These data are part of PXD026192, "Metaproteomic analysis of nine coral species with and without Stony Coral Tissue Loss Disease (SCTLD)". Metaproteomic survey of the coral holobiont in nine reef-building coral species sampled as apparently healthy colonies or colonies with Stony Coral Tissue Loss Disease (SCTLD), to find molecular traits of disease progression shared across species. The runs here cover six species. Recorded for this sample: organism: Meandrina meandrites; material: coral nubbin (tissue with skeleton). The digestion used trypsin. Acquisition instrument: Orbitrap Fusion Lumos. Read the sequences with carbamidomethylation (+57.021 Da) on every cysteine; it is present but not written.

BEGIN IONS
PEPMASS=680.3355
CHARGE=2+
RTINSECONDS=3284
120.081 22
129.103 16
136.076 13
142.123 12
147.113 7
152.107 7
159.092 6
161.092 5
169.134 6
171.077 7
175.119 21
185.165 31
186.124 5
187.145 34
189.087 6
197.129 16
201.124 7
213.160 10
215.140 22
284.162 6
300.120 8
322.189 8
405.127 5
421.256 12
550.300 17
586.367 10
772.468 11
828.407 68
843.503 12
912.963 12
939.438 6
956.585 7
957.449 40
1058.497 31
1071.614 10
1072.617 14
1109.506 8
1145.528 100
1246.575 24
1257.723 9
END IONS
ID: LTSTEFMEVFR
Confidence in the match: confident, 99%
Modified residues: none; Theoretical neutral mass: 1358.6540 Da; Precursor error: +1.8 ppm; Intensity explained: 66%; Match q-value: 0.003; Stretches of unproven order: F6-M7
Peak labels:
ion	m/z
imm F	120.081
int(TS-CO)	161.092
int(TS-H2O)	171.077
y1	175.119
a2	187.145
int(TS)	189.087
b2-H2O	197.129
b2	215.140
b3-H2O	284.162
y2	322.189
y3	421.256
y4	550.300
y6	828.407
y7-H2O	939.438
y7	957.449
y8	1058.497
y9	1145.528
y10	1246.575